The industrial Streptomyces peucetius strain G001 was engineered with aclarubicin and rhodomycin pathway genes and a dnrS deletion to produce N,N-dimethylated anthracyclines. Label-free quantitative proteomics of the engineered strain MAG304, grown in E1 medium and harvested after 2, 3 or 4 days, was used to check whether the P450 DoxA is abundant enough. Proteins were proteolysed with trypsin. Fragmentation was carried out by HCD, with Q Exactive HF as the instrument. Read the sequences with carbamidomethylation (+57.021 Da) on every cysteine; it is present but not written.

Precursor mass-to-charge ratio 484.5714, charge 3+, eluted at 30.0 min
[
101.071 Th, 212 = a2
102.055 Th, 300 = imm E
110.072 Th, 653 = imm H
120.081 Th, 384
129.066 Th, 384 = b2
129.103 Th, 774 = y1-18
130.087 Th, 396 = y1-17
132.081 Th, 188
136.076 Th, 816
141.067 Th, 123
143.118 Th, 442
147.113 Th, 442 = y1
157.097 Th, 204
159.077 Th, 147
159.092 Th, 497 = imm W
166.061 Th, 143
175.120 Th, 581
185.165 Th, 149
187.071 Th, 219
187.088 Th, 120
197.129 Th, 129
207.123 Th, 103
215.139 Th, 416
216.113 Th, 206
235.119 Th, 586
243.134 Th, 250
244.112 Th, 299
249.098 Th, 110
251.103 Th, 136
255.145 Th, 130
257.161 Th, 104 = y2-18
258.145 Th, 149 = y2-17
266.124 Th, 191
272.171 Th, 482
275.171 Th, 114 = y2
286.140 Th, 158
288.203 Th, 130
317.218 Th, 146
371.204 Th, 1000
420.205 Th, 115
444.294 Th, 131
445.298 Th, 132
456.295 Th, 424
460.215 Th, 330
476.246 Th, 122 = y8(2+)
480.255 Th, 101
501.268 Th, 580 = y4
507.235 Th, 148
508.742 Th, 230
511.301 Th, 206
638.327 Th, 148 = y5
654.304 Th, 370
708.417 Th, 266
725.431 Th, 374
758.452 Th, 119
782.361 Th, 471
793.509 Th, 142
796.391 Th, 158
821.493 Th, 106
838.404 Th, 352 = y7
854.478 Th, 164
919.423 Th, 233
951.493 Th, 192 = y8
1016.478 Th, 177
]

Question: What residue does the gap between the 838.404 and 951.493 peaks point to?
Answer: The gap is 113.089, which matches leucine or isoleucine (L/I), residue mass 113.084.

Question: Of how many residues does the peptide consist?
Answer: It contains 13 residues.

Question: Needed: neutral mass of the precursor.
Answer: The calculation (m/z − 1.00728) × 3 returns 1450.692 Da.

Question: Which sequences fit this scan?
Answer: AGEGWLAEHPEQK (prob. 99%)
Looks chimeric with: VGDYPHQFSGGMR/3 at m/z 484.22, with b2 157.097, y1 175.120, y4 420.205, y5 507.235, y6 654.304, y7 782.361, y8 919.423, y9 1016.478